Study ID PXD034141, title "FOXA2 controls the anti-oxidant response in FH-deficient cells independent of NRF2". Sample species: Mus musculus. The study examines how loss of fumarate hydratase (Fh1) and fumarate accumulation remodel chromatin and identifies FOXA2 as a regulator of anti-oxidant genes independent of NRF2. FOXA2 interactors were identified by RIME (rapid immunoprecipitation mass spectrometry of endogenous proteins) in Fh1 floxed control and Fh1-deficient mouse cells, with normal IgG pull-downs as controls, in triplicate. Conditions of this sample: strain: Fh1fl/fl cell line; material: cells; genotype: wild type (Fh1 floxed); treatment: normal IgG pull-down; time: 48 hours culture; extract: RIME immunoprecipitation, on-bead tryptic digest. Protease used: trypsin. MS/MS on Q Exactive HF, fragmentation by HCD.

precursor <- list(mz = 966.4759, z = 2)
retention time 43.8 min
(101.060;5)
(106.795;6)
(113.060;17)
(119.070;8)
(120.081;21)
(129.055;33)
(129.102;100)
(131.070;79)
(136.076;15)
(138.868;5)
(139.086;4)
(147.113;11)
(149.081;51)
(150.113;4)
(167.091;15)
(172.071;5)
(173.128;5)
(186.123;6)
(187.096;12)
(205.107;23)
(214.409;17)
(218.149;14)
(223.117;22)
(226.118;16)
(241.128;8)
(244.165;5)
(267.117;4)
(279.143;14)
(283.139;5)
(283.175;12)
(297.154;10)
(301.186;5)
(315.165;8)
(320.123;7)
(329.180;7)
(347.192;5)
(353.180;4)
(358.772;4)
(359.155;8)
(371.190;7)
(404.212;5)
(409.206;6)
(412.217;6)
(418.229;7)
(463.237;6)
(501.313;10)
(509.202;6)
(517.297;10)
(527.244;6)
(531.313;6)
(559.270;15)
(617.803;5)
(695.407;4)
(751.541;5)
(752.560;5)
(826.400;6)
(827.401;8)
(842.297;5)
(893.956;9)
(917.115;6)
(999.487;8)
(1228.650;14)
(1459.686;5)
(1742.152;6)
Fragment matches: {"y1": 147.113, "y2": 244.165, "y3": 301.186, "b2": 186.123, "b3": 283.175, "y1-H2O": 129.102, "y4-H2O": 412.217, "immonium F": 120.081}
Likeliest peptide: KGPQISAPSM(+15.99)DFNLEGPK (tentative, 45%)